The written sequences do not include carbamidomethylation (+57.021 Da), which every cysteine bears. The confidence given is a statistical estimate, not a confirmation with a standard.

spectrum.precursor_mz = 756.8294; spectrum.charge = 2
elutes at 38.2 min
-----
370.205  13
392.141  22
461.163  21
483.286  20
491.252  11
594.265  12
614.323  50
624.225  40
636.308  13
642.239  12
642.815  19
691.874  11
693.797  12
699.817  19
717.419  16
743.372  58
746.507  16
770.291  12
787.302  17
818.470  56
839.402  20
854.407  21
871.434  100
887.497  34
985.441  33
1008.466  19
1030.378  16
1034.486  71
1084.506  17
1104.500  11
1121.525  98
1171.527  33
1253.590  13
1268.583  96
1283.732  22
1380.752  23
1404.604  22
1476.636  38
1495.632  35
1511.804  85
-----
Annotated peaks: 370.205 -> y3 | 392.141 -> b3 | 461.163 -> b4-H2O | 483.286 -> y4 | 614.323 -> y5 | 624.225 -> b5-H2O | 642.239 -> b5 | 743.372 -> y6 | 770.291 -> b6 | 854.407 -> y7-NH3 | 871.434 -> y7 | 1030.378 -> b8 | 1034.486 -> y8 | 1104.500 -> y9-NH3 | 1121.525 -> y9 | 1268.583 -> y10
Ranked matches:
#1 DEFSYQEMITHL 0.99
Calculated mass: 1511.6602 Da
Precursor error: -10.6 ppm
Matched intensity: 53%
Cleavages seen: 8 of 11
Observed mass: 1511.644 Da
Stretches of unproven order: D1-E2, T10-L12

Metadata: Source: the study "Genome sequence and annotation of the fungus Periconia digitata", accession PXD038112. Source species: Periconia digitata. The sample: strain: Y3 (CNCM I-4278); material: mycelium. The peptides result from digestion with trypsin. Recorded on timsTOF Pro.